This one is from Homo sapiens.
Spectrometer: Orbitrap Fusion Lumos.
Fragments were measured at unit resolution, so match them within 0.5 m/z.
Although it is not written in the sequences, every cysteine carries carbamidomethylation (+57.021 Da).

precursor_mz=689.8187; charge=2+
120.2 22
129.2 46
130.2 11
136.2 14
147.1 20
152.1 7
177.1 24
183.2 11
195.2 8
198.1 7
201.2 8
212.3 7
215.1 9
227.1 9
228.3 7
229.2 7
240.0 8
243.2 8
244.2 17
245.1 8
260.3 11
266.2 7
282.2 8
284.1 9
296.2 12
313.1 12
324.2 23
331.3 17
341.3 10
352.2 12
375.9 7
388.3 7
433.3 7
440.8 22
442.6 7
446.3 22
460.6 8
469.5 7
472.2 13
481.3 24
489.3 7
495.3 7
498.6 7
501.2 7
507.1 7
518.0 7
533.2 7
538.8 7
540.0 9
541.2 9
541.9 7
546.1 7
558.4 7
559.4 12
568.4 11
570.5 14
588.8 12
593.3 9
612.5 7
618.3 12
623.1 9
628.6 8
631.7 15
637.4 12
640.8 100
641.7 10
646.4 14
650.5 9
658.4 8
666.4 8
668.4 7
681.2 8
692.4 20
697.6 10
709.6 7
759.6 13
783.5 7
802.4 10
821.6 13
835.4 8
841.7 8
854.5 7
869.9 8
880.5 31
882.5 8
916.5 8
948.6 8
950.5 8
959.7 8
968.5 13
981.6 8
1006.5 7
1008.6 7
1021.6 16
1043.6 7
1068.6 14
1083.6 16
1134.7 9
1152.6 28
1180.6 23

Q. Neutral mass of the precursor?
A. 1377.623 Da, obtained as 2 × (m/z − 1.00728).

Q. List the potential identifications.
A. KS[Phospho]DFEVFDALK
Match confidence: confident

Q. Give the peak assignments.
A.
147.1	y1
260.3	y2
331.3	y3
446.3	y4
593.3	y5
692.4	y6
821.6	y7
968.5	y8
1083.6	y9
296.2	b2
129.2	y1-H2O
243.2	y2-NH3
1152.6	y10-H3PO4
198.1	b2-H3PO4
835.4	b7-H3PO4
1021.6	b9-H3PO4
640.8	prec-H3PO4 2+
120.2	immonium F

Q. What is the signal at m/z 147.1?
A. That's y1 at m/z 147.1, in other words the last residue (K), charge 1+.

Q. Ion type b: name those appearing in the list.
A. b2.

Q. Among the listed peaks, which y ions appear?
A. y1, y2, y3, y4, y5, y6, y7, y8 and y9.